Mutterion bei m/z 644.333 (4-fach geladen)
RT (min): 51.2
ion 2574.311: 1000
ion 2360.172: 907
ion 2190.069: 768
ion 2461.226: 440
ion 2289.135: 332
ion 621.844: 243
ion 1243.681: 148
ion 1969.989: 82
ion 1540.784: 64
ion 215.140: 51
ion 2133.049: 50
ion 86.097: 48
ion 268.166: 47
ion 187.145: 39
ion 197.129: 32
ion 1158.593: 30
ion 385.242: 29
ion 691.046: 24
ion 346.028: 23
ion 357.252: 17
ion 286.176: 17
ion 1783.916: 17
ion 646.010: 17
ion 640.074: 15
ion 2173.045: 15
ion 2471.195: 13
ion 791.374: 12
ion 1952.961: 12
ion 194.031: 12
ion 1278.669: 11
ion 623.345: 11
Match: ITAVGYGESRPVADNATEAGRAVNR
Assignment confidence: probable
Calculated mass: 2573.2946 Da; Bonds covered: 9 of 24; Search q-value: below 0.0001; Precursor neutral mass: 2573.303 Da
Fragment annotation: 2574.311 prec; 2360.172 y23; 2190.069 y21; 2461.226 y24; 2289.135 y22; 1969.989 y19; 1540.784 y15; 215.140 b2; 2133.049 y20; 86.097 immonium L/I; 268.166 b3-H2O; 187.145 a2; 197.129 b2-H2O; 1158.593 y11; 385.242 b4; 357.252 a4; 286.176 b3; 1783.916 y17; 640.074 prec-NH3++++; 2173.045 y21-NH3; 1952.961 y19-NH3

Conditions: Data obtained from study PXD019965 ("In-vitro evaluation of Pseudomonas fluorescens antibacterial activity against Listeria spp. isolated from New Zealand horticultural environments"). Species sampled: Pseudomonas fluorescens. The digesting enzyme was trypsin. Run on TripleTOF 6600.